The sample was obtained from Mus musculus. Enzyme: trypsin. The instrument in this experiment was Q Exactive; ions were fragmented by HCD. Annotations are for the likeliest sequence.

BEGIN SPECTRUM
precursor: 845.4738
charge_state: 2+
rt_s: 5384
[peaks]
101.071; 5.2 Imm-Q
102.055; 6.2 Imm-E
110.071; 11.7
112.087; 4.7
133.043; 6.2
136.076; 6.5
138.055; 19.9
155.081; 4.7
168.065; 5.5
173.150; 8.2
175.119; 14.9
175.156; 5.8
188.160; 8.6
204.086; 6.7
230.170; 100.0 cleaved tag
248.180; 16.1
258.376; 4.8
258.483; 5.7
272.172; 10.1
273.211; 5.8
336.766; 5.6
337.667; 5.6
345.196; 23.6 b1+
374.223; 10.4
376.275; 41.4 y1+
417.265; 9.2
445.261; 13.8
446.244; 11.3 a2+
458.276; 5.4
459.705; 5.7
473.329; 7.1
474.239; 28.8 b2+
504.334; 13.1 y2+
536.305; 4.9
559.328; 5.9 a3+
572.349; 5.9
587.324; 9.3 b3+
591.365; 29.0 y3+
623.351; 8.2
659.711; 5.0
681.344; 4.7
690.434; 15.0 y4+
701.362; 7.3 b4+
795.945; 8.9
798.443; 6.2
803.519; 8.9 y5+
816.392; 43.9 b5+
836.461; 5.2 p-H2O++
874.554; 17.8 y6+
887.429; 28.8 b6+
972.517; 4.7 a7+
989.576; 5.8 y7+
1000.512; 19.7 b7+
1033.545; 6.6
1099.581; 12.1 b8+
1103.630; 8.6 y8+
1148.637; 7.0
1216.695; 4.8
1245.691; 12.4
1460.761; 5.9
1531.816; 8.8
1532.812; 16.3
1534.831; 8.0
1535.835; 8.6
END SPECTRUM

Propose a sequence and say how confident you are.
1) (tmt)-DEINDALVSQK(tmt)	99%